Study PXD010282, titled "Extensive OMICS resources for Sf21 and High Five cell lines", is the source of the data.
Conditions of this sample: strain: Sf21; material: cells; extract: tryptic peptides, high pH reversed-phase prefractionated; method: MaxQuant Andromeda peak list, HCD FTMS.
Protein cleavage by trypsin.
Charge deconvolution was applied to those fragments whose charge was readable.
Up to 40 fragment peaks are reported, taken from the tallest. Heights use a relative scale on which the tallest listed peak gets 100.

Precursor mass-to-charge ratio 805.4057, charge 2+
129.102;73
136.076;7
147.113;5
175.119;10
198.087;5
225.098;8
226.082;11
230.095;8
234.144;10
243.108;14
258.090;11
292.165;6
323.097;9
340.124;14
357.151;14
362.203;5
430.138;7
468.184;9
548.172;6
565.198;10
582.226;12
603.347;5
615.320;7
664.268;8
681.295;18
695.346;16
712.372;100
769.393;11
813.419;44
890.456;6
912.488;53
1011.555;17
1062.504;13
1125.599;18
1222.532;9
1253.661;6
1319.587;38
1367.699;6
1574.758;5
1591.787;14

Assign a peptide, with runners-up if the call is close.
QNNQNVVTPPNQTR
Assignment confidence: 99%
Runners-up: nothing close

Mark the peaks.
175.12 [y1+], 225.10 [b2-H2O+], 226.08 [b2-NH3+], 243.11 [b2+], 340.12 [b3-NH3+], 357.15 [b3+], 468.18 [b4-NH3+], 582.23 [b5-NH3+], 615.32 [y5+], 681.30 [b6-NH3+], 695.35 [y6-NH3+], 712.37 [y6+], 813.42 [y7+], 912.49 [y8+], 1011.56 [y9+], 1125.60 [y10+], 1253.66 [y11+], 1367.70 [y12+]